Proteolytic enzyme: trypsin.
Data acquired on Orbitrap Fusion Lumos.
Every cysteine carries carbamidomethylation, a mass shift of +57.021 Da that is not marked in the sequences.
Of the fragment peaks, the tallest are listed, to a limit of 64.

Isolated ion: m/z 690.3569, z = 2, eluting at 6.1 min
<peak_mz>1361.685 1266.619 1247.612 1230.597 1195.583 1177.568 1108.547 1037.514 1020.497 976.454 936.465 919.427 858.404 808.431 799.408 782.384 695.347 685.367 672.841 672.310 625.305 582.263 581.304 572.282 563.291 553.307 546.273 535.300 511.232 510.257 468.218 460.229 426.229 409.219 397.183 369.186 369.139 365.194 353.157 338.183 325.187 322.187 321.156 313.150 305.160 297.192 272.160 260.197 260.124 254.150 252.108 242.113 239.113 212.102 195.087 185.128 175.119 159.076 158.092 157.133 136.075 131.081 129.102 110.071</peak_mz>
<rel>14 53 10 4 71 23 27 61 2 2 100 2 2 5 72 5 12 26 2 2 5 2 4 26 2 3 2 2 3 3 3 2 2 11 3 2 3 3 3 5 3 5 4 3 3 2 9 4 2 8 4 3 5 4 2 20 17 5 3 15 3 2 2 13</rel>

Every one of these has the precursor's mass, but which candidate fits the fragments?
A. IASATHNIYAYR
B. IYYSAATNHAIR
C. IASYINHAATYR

Selected: A, IASATHNIYAYR.

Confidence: confident, 99%
Labelled peaks:
ion	m/z
y1 +R	175.119
y2 +Y	338.183
y3 +A	409.219
y4 +Y	572.282
y5 +I	685.367
y6 +N	799.408
y7 +H	936.465
y8 +T	1037.514
y9 +A	1108.547
y10 +S	1195.583
y11 +A	1266.619
b2 +IA	185.128
b3 +S	272.160
b6 +ATH	581.304
b7 +N	695.347
b8 +I	808.431
y1-NH3	158.092
y2-NH3	321.156
y6-NH3	782.384
y8-NH3	1020.497
y8-H2O++	510.257
y10-H2O	1177.568
y11-NH3++	625.305
b3-H2O	254.150
b4-H2O	325.187
b5-H2O	426.229
b6-H2O	563.291
a2	157.133
a6	553.307
int. AS-CO	131.081
int. AS	159.076
int. TH	239.113
int. SAT-H2O	242.113
int. HN	252.108
int. SAT	260.124
int. THN	353.157
int. HNI	365.194
int. SATH	397.183
immonium H	110.071
immonium Y	136.075